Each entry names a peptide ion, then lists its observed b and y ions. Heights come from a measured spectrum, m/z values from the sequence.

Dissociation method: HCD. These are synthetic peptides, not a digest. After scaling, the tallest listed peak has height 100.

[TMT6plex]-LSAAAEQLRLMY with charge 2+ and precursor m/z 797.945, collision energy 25
{1252.635, 23}[y11+] {1165.603, 6}[y10+]
{1094.566, 9}[y9+] {1023.529, 6}[y8+]
{1013.583, 5}[b8+] {952.492, 5}[y7+]
{900.499, 8}[b7+] {823.449, 20}[y6+]
{772.440, 29}[b6+] {707.408, 100}[b11++]
{695.391, 5}[y5+] {643.398, 14}[b5+]
{641.888, 29}[b10++] {585.346, 47}[b9++]
{582.307, 7}[y4+] {572.361, 19}[b4+]
{501.323, 22}[b3+] {430.286, 24}[b2+]
{426.206, 4}[y3+] {343.254, 74}[b1+]
{313.122, 9}[y2+] {182.081, 2}[y1+]

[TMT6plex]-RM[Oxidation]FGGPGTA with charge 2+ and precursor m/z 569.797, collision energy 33
{948.492, 12}[b7+] {794.418, 19}[b5+]
{737.397, 8}[b4+] {680.375, 9}[b3+]
{606.288, 11}[y7+] {525.274, 100}[b8++]
{474.750, 35}[b7++] {459.220, 9}[y6+]
{446.239, 13}[b6++] {402.198, 19}[y5+]
{397.713, 23}[b5++] {386.271, 16}[b1+]
{369.202, 7}[b4++] {345.177, 53}[y4+]
{191.103, 39}[y2+]

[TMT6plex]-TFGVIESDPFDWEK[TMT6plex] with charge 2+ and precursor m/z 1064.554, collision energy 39
{1650.821, 2}[y12+] {1494.731, 5}[y10+]
{1437.710, 9}[b11+] {1381.647, 6}[y9+]
{1322.683, 3}[b10+] {1252.605, 9}[y8+]
{1165.573, 5}[y7+] {1078.562, 68}[b8+]
{1050.546, 95}[y6+] {963.535, 9}[b7+]
{953.493, 4}[y5+] {876.503, 31}[b6+]
{806.425, 17}[y4+] {747.460, 35}[b5+]
{691.398, 100}[y3+] {634.376, 89}[b4+]
{535.308, 84}[b3+] {505.318, 34}[y2+]
{478.286, 28}[b2+] {376.276, 77}[y1+]
{331.218, 56}[b1+]

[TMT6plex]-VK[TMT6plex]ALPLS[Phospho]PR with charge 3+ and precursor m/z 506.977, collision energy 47
{870.618, 4}[b4+] {757.534, 8}[b3+]
{686.497, 11}[b2+] {540.881, 4}[b6++]
{484.339, 4}[b5++] {435.812, 97}[b4++]
{379.270, 100}[b3++] {343.752, 39}[b2++]
{329.239, 16}[b1+] {272.172, 88}[y2+]
{175.119, 58}[y1+]

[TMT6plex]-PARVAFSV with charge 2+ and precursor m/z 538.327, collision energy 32
{958.567, 4}[b7+] {871.535, 13}[b6+]
{749.430, 10}[y7+] {724.467, 14}[b5+]
{678.393, 4}[y6+] {554.361, 6}[b3+]
{479.787, 100}[b7++] {436.271, 59}[b6++]
{398.260, 8}[b2+] {375.219, 3}[y7++]
{362.737, 38}[b5++] {352.187, 18}[y3+]
{327.223, 16}[b1+] {205.118, 91}[y2+]
{118.086, 20}[y1+]

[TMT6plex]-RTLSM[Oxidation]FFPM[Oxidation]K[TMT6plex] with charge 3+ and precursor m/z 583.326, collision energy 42
{1128.607, 2}[b7+] {981.539, 4}[b6+]
{834.471, 8}[b5+] {687.435, 10}[b4+]
{620.364, 27}[y3+] {600.403, 4}[b3+]
{564.807, 10}[b7++] {523.311, 16}[y2+]
{491.273, 16}[b6++] {487.319, 8}[b2+]
{417.739, 45}[b5++] {384.220, 2}[y4++]
{376.276, 100}[y1+] {344.221, 24}[b4++]
{310.686, 31}[y3++] {300.705, 4}[b3++]
{244.163, 6}[b2++] {193.639, 4}[b1++]